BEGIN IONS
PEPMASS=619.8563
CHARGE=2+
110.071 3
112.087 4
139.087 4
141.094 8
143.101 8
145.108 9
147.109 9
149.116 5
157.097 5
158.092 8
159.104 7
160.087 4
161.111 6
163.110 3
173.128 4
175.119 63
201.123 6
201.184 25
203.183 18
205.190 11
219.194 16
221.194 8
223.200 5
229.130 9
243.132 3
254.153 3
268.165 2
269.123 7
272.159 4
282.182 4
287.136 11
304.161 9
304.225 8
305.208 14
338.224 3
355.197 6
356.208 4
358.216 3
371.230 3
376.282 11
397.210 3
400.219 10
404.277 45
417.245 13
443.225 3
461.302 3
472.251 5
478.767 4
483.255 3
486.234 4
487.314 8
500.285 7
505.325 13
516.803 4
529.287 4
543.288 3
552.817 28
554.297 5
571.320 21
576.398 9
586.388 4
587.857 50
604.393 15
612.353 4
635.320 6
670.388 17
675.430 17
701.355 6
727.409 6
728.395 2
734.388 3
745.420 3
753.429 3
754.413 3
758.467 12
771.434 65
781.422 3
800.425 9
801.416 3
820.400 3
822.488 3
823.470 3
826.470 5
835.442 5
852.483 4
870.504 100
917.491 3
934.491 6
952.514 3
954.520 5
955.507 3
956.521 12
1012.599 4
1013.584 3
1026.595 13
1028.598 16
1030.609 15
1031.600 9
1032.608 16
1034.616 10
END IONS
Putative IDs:
1. [+304.2054]-VTVAM[+15.9949]LER [99%]
Mods: an iTRAQ 8-plex tag on the N-terminus and oxidation on M5; Chemical formula: C46[13C]7H95N14[15N]O16S; Theoretical neutral mass: 1237.7007 Da; Precursor mass error: -2.2 ppm; Bonds covered: 7 of 7; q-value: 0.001; Taxon: Phaeodactylum tricornutum; Neutral mass: 1237.698 Da; Order taken from the database: none
What each peak is: 112.087 -> Imm-R-NH3, 158.092 -> y1-NH3, 175.119 -> y1, 272.159 -> int(TVA), 287.136 -> y2-NH3, 304.161 -> y2, 376.282 -> a1, 400.219 -> y3-NH3, 404.277 -> b1, 417.245 -> y3, 487.314 -> b2-H2O, 500.285 -> y4-CH4SO, 505.325 -> b2, 571.320 -> y5-CH4SO, 576.398 -> a3, 586.388 -> b3-H2O, 587.857 -> parent-CH4SO^2, 604.393 -> b3, 635.320 -> y5, 670.388 -> y6-CH4SO, 675.430 -> b4, 734.388 -> y6, 758.467 -> b5-CH4SO, 771.434 -> y7-CH4SO, 835.442 -> y7

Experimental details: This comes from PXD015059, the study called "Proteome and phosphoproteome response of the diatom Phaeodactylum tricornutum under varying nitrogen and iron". The biological source of the sample is Phaeodactylum tricornutum. Recorded for this sample: material: cells. Peptides were generated by digestion with trypsin. Acquisition instrument: LTQ Orbitrap Velos.